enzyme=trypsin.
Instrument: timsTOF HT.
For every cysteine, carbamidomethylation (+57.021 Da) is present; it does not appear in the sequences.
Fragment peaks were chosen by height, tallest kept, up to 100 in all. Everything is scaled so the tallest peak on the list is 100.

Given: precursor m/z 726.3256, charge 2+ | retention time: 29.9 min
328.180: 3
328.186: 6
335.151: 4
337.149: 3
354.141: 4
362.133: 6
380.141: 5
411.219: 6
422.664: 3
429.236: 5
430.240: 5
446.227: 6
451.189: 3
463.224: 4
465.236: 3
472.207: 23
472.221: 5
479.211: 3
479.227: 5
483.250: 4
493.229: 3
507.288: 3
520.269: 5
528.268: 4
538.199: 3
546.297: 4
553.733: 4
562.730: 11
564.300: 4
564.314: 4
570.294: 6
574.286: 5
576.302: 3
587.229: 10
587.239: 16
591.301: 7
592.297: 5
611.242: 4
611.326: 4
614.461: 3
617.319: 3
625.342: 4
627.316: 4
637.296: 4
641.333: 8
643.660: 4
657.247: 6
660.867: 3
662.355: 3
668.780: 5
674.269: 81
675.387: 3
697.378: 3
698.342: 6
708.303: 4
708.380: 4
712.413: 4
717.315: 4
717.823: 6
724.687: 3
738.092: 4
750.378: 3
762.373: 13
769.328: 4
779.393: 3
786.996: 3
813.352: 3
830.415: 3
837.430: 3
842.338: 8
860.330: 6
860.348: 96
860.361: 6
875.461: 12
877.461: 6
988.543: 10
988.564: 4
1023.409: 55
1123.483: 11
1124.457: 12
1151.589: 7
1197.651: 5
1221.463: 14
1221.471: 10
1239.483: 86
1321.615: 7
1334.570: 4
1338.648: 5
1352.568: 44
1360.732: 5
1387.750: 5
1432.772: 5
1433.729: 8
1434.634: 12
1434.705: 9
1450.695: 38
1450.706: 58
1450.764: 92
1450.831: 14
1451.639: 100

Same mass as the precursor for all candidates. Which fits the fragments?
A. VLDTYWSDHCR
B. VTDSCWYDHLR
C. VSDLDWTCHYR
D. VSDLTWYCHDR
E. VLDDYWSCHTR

Option A: VLDTYWSDHCR.

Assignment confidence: 0.99
Identified fragments: precursor 1451.639, y6 860.348, y9 1239.483, y5 674.269, y7 1023.409, y10 1352.568, y3 472.207, y4 587.239, y8 1124.457, y8^2 562.730, y9-18 1221.471, y6-18 842.338, b4-18 411.219, precursor-18^2 isotope 717.823, y5-17 657.247, b3 328.186, b5 592.297, b5-18 574.286, b4 429.236, y9-18^2 611.242, y2 335.151, y10-18 1334.570, precursor-18^2 717.315, y8-18^2 553.733, a5 564.300, internal LDTY 493.229
Likely also present: AEVYILSKEEGGR, 2+, precursor 725.88. Ions: b5 576.302, y7 762.373, y8 875.461, y9 988.543